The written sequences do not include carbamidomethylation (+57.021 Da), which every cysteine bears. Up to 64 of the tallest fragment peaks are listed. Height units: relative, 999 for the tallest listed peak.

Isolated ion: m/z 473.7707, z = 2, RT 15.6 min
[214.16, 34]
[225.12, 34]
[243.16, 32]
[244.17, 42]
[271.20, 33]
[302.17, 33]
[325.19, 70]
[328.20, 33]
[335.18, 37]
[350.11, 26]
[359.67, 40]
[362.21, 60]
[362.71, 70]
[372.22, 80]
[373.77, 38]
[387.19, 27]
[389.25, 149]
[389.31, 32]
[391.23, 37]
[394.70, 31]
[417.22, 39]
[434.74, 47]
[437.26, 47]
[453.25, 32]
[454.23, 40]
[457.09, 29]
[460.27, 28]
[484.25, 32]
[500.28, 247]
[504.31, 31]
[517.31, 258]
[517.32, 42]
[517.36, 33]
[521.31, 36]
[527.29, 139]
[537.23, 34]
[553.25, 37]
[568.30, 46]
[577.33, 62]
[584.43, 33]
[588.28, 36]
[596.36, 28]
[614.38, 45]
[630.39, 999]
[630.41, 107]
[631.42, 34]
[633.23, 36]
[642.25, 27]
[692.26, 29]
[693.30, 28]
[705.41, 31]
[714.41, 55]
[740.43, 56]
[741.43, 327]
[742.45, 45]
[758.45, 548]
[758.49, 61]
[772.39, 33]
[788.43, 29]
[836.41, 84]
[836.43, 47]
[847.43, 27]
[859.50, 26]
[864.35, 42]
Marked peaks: 630.39 = y5+ | 758.45 = y6+ | 741.43 = y6-NH3+ | 517.31 = y4+ | 500.28 = y4-NH3+ | 389.25 = y3+ | 372.22 = y3-NH3+ | 740.43 = y6-H2O+ | 859.50 = y7+
Peptide call: STQLQTIR
How sure: confident
Mods: none | Formula: C39H71N13O14 | Calculated monoisotopic mass: 945.5243 Da | Precursor mass error: +2.6 ppm | Explained intensity: 54% | Bonds covered: 5 of 7 | Order taken from the database: T6-R8

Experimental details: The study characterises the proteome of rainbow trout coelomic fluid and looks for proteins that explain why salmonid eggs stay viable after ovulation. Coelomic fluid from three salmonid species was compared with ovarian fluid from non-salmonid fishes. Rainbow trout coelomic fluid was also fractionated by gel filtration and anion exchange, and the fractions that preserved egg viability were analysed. Cleavage enzyme: trypsin. Spectrometer: timsTOF Pro.